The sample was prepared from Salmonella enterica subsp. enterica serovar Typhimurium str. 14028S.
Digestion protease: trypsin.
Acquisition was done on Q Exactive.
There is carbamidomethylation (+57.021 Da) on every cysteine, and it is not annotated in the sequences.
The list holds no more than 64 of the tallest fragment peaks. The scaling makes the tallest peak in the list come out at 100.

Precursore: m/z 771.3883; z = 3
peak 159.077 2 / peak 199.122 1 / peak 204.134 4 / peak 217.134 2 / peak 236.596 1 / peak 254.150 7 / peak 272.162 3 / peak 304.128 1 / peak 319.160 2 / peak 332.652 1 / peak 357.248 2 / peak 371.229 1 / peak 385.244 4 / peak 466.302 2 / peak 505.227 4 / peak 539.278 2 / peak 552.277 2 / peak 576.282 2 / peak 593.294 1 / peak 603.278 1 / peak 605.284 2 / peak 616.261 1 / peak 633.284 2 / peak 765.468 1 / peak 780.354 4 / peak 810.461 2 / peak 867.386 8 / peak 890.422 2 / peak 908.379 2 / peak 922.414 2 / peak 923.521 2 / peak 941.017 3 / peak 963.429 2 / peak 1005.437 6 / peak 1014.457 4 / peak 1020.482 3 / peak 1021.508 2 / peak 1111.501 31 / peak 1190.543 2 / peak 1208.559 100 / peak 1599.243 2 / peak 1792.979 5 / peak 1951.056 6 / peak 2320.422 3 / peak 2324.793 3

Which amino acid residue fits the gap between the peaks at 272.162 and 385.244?
The gap comes to 113.082. The residue that fits is leucine or isoleucine (L/I), residue mass 113.084.

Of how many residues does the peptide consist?
It contains 22 residues.

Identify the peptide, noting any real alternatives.
1. GTLLVGLEGTYPPFSFQGEDGK 0.99

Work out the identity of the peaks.
y2 at 204.134, y3 at 319.160, y5 at 505.227, y6 at 633.284, y7 at 780.354, y8 at 867.386, y9 at 1014.457, y10 at 1111.501, y11 at 1208.559, b2 at 159.077, b3 at 272.162, b4 at 385.244, y6-NH3 at 616.261, y11-H2O at 1190.543, b3-H2O at 254.150, b5-H2O at 466.302, b10-H2O at 923.521, a4 at 357.248, int(PPFSF) at 576.282